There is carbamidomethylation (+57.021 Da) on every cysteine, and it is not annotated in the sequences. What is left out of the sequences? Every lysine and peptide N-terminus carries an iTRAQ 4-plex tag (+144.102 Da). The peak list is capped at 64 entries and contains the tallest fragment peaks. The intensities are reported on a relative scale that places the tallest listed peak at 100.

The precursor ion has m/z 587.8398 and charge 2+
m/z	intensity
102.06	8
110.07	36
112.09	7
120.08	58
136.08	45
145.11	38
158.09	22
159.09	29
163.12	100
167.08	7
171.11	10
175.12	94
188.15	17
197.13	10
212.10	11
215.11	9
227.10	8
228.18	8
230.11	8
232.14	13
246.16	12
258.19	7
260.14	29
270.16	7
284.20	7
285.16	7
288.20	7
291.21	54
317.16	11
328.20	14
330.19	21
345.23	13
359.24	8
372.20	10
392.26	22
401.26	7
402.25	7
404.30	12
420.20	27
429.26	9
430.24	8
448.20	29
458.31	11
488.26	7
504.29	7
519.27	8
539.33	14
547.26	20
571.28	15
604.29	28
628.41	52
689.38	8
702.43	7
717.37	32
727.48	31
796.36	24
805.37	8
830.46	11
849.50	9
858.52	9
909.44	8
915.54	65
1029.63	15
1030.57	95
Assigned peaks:
ion	m/z
y1 +R	175.12
y2 +G	232.14
y3 +I	345.23
y4 +I	458.31
y6 +GL	628.41
y7 +V	727.48
y8 +M	858.52
y9 +G	915.54
b1 +D	260.14
b2 +G	317.16
b3 +M	448.20
b4 +V	547.26
b5 +G	604.29
b6 +L	717.37
b7 +I	830.46
y1-NH3	158.09
y2-NH3	215.11
y3-NH3	328.20
a3	420.20
a4	519.27
a6	689.38
int. GLI	284.20
imm R-NH3	112.09
tag ion	145.11
Top hit: DGMVGLIIGR (secure, 99%)
Molecular formula: C48[13C]3H91N14[15N]O14S | Monoisotopic mass: 1173.6662 Da | Backbone bonds with an ion: 9 of 9 | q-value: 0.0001 | Measured neutral mass: 1173.665 Da | Peptide ends: one end was not made by the enzyme | Order taken from the database: none

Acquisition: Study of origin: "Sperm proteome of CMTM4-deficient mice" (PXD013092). Organism(s): Mus musculus. The digestion used trypsin. Instrument: Q Exactive.